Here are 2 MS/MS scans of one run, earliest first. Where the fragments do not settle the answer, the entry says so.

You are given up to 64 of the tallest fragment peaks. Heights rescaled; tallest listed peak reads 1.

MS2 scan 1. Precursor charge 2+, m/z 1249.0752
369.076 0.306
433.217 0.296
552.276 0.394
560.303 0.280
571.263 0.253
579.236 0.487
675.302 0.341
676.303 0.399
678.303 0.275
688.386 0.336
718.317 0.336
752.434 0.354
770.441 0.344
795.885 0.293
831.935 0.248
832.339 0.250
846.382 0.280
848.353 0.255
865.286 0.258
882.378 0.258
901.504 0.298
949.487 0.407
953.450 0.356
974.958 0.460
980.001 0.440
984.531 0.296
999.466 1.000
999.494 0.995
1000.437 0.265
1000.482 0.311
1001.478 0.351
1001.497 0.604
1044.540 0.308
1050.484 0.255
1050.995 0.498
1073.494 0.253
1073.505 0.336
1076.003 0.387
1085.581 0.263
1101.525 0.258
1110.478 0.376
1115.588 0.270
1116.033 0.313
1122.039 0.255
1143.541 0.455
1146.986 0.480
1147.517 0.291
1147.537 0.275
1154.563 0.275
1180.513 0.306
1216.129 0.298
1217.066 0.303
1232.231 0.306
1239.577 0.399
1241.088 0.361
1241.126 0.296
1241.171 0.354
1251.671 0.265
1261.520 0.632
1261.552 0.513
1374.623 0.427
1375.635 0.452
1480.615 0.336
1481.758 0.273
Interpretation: EQQNAFYEILN(deam)M(ox)PNLNEEQR [tentative, 40%] / EQQNAFYEILNM(ox)PN(deam)LNEEQR [speculative, 10%]
What each peak is for the leading candidate:
m/z 675.30: y5
m/z 999.49: y8
m/z 1261.55: y10
m/z 1374.62: y11
m/z 999.47: y16^2+
m/z 718.32: b6
m/z 1480.62: b12-H2O
m/z 1217.07: precursor-CH4SO^2+
m/z 1375.64: y11 isotope

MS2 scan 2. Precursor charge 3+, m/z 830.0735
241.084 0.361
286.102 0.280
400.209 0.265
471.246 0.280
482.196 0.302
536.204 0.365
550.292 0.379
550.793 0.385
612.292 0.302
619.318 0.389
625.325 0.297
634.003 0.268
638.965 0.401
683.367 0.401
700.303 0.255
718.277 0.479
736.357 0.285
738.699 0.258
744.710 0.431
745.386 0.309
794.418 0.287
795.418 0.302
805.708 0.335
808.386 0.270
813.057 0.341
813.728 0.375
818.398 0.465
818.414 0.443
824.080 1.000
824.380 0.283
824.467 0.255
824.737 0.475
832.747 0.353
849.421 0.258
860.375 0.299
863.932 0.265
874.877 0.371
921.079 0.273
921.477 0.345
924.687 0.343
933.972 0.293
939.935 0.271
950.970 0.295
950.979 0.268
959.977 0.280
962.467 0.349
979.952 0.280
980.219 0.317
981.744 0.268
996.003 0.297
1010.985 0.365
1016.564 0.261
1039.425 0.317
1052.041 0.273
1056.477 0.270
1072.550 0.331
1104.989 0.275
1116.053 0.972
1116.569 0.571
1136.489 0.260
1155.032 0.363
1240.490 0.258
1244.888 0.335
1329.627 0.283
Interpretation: EQQNAFYEILH(ox)LPNLTEEQR [speculative, 25%] / EQQNAFYEILHLP(ox)NLTEEQR [speculative, 10%]
What each peak is for the leading candidate:
m/z 550.29: y9^2+
m/z 683.37: y11^2+
m/z 1052.04: y17^2+
m/z 1116.05: y18^2+
m/z 795.42: y13-H2O^2+
m/z 950.98: y15-NH3^2+
m/z 241.08: b2-NH3
m/z 482.20: b4-H2O
m/z 700.30: b6-H2O
m/z 824.08: precursor-H2O^3+
m/z 550.79: y9^2+ isotope

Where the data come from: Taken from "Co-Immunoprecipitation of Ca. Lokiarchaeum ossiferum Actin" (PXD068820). Species of origin: Candidatus Lokiarchaeum ossiferum. Mild formaldehyde crosslinking, detergent lysis, anti-Lokiactin or IgG magnetic-bead IP; on-bead LysC/trypsin digestion, C18 StageTips; nanoLC (Aurora C18, 60 min gradient) on timsTOF HT in DDA-PASEF mode; FragPipe label-free quantification. Protease used: trypsin. Which instrument? timsTOF HT.